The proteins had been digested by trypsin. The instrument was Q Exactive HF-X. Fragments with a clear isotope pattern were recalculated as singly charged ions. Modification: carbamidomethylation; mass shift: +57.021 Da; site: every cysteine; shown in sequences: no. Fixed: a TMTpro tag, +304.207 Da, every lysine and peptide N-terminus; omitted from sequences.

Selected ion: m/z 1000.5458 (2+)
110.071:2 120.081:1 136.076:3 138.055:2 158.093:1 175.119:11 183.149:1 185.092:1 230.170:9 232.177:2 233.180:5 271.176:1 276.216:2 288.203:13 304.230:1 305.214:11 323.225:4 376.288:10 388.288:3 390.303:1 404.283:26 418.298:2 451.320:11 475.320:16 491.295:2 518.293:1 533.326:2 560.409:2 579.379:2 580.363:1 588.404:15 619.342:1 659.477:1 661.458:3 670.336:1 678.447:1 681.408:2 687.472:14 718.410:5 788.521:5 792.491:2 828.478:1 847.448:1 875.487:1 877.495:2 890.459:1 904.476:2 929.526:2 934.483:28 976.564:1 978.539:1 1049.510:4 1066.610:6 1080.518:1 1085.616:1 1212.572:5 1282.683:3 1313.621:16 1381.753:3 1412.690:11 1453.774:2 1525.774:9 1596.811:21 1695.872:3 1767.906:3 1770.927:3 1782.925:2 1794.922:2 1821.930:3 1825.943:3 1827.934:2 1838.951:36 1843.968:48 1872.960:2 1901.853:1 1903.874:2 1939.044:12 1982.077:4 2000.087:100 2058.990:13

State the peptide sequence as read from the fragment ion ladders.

Given a precursor m/z of 1000.5458 and a charge of 2+, the neutral mass equals 1999.077 Da.

y ladder from the C-terminus, baseline water + proton = 19.018:
y1 175.119: +156.101 = R
y2 288.203: +113.084 = L/I
y4 518.293: +230.090 = perhaps E + T, or M + V (order unknown)
y5 619.342: +101.049 = T
y6 718.410: +99.068 = V
y7 847.448: +129.038 = E
y8 934.483: +87.035 = S
y9 1049.510: +115.027 = a gap consistent with D
y10 1212.572: +163.062 = Y
y11 1313.621: +101.049 = T
y12 1412.690: +99.069 = V
y13 1525.774: +113.084 = L/I
y14 1596.811: +71.037 = A
Intact peptide (MH+) less the final y ion: 403.27 = V with the terminal +304.21

For the b series, read from the N-terminus and start from a proton (1.007):
b1 404.283: +403.276 = V with the terminal +304.21
b2 475.320: +71.037 = A
b3 588.404: +113.084 = L/I
b4 687.472: +99.068 = V
b5 788.521: +101.049 = T
b7 1066.610: +278.089 = perhaps D + Y, or F + M, or M + M(+15.99) (order unknown)
b9 1282.683: +216.073 = perhaps D + T, or E + S (order unknown)
b10 1381.753: +99.070 = V

Combined: VALVTY{115.027}SEVT{230.090}LR. These steps give only the mass of each gap. L stands for leucine or isoleucine, which have the same mass.

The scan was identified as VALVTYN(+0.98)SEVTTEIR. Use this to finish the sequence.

The gap of 115.027 is N(+0.98), calculated 115.027.
The gap of 230.090 is TE, calculated 230.090.
Whole peptide: calculated 1999.080 Da, measured 1999.077.

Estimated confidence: 0.99
Matched peaks:
136.076 immonium Y
158.093 y1-NH3
175.119 y1
271.176 y2-NH3
288.203 y2
305.214 whole tag
376.288 a1
404.283 b1
475.320 b2
518.293 y4
560.409 a3
588.404 b3
619.342 y5
659.477 a4
687.472 b4
718.410 y6
788.521 b5
847.448 y7
934.483 y8
1049.510 y9
1066.610 b7
1212.572 y10
1282.683 b9
1313.621 y11
1381.753 b10
1412.690 y12
1525.774 y13
1596.811 y14
1695.872 b13-NH3
2000.087 parent